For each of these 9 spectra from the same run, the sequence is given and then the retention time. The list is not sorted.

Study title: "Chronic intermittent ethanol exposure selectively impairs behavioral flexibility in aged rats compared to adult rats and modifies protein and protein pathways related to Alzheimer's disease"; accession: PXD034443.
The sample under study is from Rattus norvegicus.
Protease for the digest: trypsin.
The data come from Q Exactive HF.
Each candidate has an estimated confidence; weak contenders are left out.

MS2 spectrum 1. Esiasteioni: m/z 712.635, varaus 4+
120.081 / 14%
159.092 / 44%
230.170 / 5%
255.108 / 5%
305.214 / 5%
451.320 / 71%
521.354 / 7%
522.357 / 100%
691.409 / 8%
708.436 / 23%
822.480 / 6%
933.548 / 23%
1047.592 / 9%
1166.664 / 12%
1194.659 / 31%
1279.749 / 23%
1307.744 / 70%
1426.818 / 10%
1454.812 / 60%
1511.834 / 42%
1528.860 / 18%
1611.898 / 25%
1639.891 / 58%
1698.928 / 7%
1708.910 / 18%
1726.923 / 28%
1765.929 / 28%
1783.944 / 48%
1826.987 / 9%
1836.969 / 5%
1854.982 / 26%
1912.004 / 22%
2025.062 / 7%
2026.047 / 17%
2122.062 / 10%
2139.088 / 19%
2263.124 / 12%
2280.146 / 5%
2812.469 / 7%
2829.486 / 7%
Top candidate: [TMTpro]-LFRPDNFIFGQSGAGNNWAK[TMTpro] [secure, 99%]
Matched peaks: y2+ (522.357) | y1+ (451.320) | b8+ (1307.744) | b9+ (1454.812) | b11+ (1639.891) | b13+ (1783.944) | imm. W (159.092) | b10+ (1511.834) | b7+ (1194.659) | b12+ (1726.923) | b13-H2O+ (1765.929) | b14+ (1854.982) | a11+ (1611.898) | a8+ (1279.749) | y3+ (708.436) | b5+ (933.548) | b15+ (1912.004) | b12-H2O+ (1708.910) | b16+ (2026.047) | imm. F (120.081) | a7+ (1166.664) | a9+ (1426.818) | b17-H2O+ (2122.062) | b6+ (1047.592) | a14+ (1826.987) | y3-NH3+ (691.409) | a12+ (1698.928) | y4+ (822.480) | whole tag (305.214) | b14-H2O+ (1836.969)
Retention time: 95.3 min

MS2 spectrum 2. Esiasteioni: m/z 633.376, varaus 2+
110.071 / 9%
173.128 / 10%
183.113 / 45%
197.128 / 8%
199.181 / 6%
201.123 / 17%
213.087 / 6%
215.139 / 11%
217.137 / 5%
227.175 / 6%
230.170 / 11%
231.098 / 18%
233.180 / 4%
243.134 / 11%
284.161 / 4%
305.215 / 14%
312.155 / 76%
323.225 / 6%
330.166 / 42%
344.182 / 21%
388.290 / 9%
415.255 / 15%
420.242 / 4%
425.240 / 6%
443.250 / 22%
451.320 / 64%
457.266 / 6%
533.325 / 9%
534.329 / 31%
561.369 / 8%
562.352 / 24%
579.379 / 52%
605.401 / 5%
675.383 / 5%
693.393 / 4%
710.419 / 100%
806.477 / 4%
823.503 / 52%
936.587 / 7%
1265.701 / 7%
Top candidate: VTEIIMQK[TMTpro] [secure, 99%]
Matched peaks: y3+ (710.419) | b3-H2O+ (312.155) | y1+ (451.320) | y2+ (579.379) | y4+ (823.503) | b2-H2O+ (183.113) | b3+ (330.166) | y2-NH3+ (562.352) | b4+ (443.250) | internal TEI (344.182) | internal TE (231.098) | b2+ (201.123) | a4+ (415.255) | whole tag (305.215) | internal EI (243.134) | internal EI-CO (215.139) | a2+ (173.128) | y2-H2O+ (561.369) | y5+ (936.587) | internal II-CO (199.181) | internal TEII (457.266) | internal TE-H2O (213.087) | internal II (227.175) | b4-H2O+ (425.240) | y4-NH3+ (806.477) | y3-NH3+ (693.393)
Retention time: 59.4 min

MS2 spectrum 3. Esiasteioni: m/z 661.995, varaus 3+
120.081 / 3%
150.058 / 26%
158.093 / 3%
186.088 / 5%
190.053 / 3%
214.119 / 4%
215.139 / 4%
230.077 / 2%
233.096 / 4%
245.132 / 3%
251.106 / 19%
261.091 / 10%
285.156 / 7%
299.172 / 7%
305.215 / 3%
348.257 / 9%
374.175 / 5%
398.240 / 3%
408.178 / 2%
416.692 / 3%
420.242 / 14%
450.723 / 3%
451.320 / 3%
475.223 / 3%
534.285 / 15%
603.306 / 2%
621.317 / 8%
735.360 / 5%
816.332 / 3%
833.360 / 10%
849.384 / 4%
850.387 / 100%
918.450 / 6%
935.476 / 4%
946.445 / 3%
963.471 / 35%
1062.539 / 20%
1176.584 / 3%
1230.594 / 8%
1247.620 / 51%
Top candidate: [TMTpro]-N[Deamidated]NSNDIVNAIMELTM [probable, 95%]
Matched peaks: b5+ (850.387) | b9+ (1247.620) | b6+ (963.471) | y1+ (150.058) | b7+ (1062.539) | y2+ (251.106) | b2+ (534.285) | b1+ (420.242) | internal ME (261.091) | b5-NH3+ (833.360) | b3+ (621.317) | b9-NH3+ (1230.594) | internal VNA (285.156) | internal NAI (299.172) | b4+ (735.360) | internal IME (374.175) | internal NA (186.088) | a6+ (935.476) | internal LT (215.139) | internal VN (214.119) | y2-H2O+ (233.096) | internal IVNA (398.240) | b8+ (1176.584) | b6-NH3+ (946.445) | internal NA-CO (158.093) | y4-H2O+ (475.223) | internal IM (245.132) | whole tag (305.215) | internal ND (230.077) | b3-H2O+ (603.306)
Retention time: 110.6 min

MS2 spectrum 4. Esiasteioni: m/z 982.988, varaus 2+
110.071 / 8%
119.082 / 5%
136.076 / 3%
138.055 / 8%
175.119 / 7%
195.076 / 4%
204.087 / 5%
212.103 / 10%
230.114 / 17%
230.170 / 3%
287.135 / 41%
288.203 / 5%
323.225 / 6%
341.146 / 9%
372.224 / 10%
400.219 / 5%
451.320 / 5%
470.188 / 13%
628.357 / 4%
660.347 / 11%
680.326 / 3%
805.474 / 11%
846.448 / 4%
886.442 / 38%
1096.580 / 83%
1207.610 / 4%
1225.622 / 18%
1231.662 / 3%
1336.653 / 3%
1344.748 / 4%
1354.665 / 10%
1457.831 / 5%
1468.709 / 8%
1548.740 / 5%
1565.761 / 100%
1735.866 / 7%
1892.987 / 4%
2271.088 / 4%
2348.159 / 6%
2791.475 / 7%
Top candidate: TQGLPNEEPLPEGWEIR [secure, 99%]
Matched peaks: y13+ (1565.761) | y9+ (1096.580) | b3+ (287.135) | y7+ (886.442) | y10+ (1225.622) | b2+ (230.114) | internal PNEE (470.188) | y5+ (660.347) | y11+ (1354.665) | a4+ (372.224) | b2-H2O+ (212.103) | internal PNE (341.146) | y12+ (1468.709) | y15+ (1735.866) | y1+ (175.119) | y2+ (288.203) | b14+ (1548.740) | b4+ (400.219) | y10-H2O+ (1207.610) | internal PNEEPL (680.326) | y11-H2O+ (1336.653)
Retention time: 84.7 min

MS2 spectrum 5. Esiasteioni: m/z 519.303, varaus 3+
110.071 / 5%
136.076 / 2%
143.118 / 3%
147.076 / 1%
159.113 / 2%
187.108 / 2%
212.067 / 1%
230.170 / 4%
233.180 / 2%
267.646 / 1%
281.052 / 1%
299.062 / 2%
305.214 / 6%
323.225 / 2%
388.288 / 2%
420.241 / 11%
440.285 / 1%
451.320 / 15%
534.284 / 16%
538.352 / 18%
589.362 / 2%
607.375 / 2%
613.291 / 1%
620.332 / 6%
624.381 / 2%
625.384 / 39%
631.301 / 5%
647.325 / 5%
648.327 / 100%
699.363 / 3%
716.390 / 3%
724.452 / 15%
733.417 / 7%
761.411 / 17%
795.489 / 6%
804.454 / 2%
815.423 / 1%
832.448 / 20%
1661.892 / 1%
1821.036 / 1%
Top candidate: [TMTpro]-N[Deamidated]NNLAVSSK[TMTpro] [probable, 95%]
Matched peaks: b3+ (648.327) | y3+ (625.384) | b5+ (832.448) | y2+ (538.352) | b4+ (761.411) | b2+ (534.284) | y1+ (451.320) | y4+ (724.452) | b1+ (420.241) | a4+ (733.417) | y5+ (795.489) | a3+ (620.332) | whole tag (305.214) | b3-NH3+ (631.301) | y3-H2O+ (607.375) | a5+ (804.454) | internal VS (187.108) | internal VS-CO (159.113) | b5-NH3+ (815.423)
Retention time: 51.2 min

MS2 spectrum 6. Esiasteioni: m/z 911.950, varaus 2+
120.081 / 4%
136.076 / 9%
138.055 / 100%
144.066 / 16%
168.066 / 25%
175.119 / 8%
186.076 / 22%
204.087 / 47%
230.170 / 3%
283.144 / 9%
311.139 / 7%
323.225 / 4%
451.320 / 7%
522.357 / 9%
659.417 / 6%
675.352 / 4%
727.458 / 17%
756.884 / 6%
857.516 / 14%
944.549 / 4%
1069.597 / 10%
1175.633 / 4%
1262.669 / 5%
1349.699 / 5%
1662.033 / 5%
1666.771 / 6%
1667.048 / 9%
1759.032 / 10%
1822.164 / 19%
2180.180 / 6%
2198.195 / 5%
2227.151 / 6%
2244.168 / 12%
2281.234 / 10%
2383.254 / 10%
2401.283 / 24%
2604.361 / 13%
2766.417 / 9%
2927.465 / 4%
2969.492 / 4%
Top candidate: FYYSSGSSSPTHAK[TMTpro] [secure, 99%]
Matched peaks: y5+ (857.516) | y2+ (522.357) | a2+ (283.144) | imm. Y (136.076) | y1+ (451.320) | b2+ (311.139) | y12++ (756.884) | y3+ (659.417) | y10+ (1262.669) | y11+ (1349.699) | y6+ (944.549) | y11++ (675.352) | imm. F (120.081) | y9+ (1175.633)
Retention time: 34.6 min

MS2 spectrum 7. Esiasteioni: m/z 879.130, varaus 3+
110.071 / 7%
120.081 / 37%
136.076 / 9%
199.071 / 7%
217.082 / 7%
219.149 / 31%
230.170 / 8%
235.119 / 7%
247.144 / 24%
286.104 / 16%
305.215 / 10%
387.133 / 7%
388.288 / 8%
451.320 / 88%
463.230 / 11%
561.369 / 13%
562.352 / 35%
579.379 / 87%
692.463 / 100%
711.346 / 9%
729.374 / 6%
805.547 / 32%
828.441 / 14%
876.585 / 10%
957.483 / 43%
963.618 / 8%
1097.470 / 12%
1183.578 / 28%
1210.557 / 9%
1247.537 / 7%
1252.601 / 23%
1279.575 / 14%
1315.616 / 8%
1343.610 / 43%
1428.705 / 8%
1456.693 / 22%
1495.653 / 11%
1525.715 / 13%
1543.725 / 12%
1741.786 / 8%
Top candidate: FVFTPHVEPEC[Carbamidomethyl]LSESAILQK[TMTpro] [secure, 99%]
Matched peaks: y3+ (692.463) | y1+ (451.320) | y2+ (579.379) | b11+ (1343.610) | b8+ (957.483) | imm. F (120.081) | y2-NH3+ (562.352) | y4+ (805.547) | a2+ (219.149) | b10+ (1183.578) | b2+ (247.144) | b12+ (1456.693) | b7+ (828.441) | y2-H2O+ (561.369) | b13-H2O+ (1525.715) | b13+ (1543.725) | internal PHVE (463.230) | y5+ (876.585) | whole tag (305.215) | y6+ (963.618) | a11+ (1315.616) | a12+ (1428.705) | b15-H2O+ (1741.786) | internal SE (217.082) | imm. H (110.071) | internal PEC[Carbamidomethyl] (387.133) | internal PH (235.119) | internal SE-H2O (199.071) | b6+ (729.374)
Retention time: 89.7 min

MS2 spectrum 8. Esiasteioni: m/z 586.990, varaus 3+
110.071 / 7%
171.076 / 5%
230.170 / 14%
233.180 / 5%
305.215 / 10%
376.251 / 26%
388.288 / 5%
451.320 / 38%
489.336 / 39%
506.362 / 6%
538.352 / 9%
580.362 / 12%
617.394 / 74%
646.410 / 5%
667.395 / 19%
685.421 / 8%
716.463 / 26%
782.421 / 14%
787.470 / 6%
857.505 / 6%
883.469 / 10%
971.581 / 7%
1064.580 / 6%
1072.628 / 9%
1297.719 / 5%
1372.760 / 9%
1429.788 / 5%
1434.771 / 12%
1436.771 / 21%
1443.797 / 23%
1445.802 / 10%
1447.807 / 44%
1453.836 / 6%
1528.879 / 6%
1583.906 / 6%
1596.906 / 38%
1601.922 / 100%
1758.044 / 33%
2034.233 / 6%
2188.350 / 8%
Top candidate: [TMTpro]-AIQVC[Carbamidomethyl]TDSEK[TMTpro] [secure, 99%]
Matched peaks: b3+ (617.394) | b2+ (489.336) | y1+ (451.320) | b4+ (716.463) | b1+ (376.251) | y3+ (667.395) | y4+ (782.421) | y2+ (580.362) | whole tag (305.215) | y5+ (883.469)
Retention time: 57.1 min

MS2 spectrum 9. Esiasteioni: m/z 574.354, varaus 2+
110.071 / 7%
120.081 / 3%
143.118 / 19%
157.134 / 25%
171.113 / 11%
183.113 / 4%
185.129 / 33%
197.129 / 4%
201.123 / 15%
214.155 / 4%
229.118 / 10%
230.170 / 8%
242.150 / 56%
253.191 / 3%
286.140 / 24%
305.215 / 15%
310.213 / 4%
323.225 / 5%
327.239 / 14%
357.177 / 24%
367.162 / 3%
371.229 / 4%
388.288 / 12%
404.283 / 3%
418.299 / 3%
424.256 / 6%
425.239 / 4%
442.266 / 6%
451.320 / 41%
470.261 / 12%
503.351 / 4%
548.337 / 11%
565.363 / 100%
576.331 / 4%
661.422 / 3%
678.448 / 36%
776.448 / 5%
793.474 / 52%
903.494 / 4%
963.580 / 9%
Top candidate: LAGLDINK[TMTpro] [secure, 99%]
Matched peaks: y2+ (565.363) | b3+ (242.150) | y4+ (793.474) | y1+ (451.320) | y3+ (678.448) | b2+ (185.129) | a2+ (157.134) | internal GLD (286.140) | internal AGLD (357.177) | internal GL-CO (143.118) | whole tag (305.215) | internal LD-CO (201.123) | b5+ (470.261) | internal GL (171.113) | y2-NH3+ (548.337) | internal LD (229.118) | y6+ (963.580) | a5+ (442.266) | y4-NH3+ (776.448) | a3+ (214.155) | y3-NH3+ (661.422)
Retention time: 65.2 min